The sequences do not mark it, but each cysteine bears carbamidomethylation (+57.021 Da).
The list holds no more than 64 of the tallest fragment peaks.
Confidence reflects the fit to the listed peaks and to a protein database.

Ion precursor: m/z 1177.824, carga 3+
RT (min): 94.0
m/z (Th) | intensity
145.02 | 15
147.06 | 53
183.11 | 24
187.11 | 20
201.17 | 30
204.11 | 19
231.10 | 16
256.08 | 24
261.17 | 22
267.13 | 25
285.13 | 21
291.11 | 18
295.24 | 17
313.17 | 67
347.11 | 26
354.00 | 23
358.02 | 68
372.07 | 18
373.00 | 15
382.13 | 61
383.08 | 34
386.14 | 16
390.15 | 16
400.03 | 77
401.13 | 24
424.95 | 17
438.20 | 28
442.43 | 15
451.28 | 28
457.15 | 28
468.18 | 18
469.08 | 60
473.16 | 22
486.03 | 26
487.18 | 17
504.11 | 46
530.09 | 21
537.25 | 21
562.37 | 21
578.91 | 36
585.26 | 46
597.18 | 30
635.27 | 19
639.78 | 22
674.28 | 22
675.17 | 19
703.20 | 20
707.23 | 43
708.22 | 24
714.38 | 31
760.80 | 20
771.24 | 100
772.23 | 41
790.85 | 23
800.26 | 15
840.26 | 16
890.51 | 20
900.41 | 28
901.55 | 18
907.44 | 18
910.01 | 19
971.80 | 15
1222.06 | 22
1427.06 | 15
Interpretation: [-17.0265]-QGSGSSQPMEVQEGYGFGSDDPYSSAEPHVSGM[+15.9949]K
Match probability: 0.90
Mods: cyclisation to pyroglutamate on the N-terminus and oxidation on M33 | Formula: C148H215N39O58S2 | Share of listed intensity explained: 43% | Cleavages seen: 11 of 33 | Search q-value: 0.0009 | From protein: Transcription intermediary factor 1-beta (Trim28, Q62318) | Stretches of unproven order: Q1-S3, S6-F17, G18-D20, D21-A26, S31-M33
Peak labels: 147.06 [y1], 256.08 [b3], 285.13 [a4], 313.17 [b4], 372.07 [a5], 382.13 [b5-H2O], 386.14 [y7++], 400.03 [b5], 401.13 [b5 iso1], 438.20 [y4], 469.08 [b6-H2O], 537.25 [y5], 597.18 [b7-H2O], 674.28 [y6], 760.80 [y14++], 771.24 [y7], 772.23 [y7 iso1], 890.51 [y17++], 900.41 [y8], 901.55 [y8 iso1], 1222.06 [y23-H2O++]

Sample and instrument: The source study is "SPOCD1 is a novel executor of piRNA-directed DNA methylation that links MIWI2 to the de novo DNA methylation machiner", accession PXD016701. The sample analysed here came from Mus musculus. The study asks how the piRNA-guided protein MIWI2 directs de novo DNA methylation of young transposable elements in male foetal germ cells. Anti-HA affinity purifications from foetal testes of mice carrying HA-tagged SPOCD1 were compared with the same purification from wild-type testes to find SPOCD1-associated proteins, with lysates treated with benzonase. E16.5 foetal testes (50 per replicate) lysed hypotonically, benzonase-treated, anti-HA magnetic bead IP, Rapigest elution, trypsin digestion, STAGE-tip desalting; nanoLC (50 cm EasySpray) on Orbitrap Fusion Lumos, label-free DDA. The sample: material: foetal testis; time: embryonic day 16.5; genotype: Spocd1 HA-tagged (Spocd1HA/+); treatment: benzonase; extract: anti-HA immunoprecipitation. Digest: trypsin. Mass spectrometer Orbitrap Fusion Lumos, fragmentation HCD. Fragment tolerance: 0.5 m/z.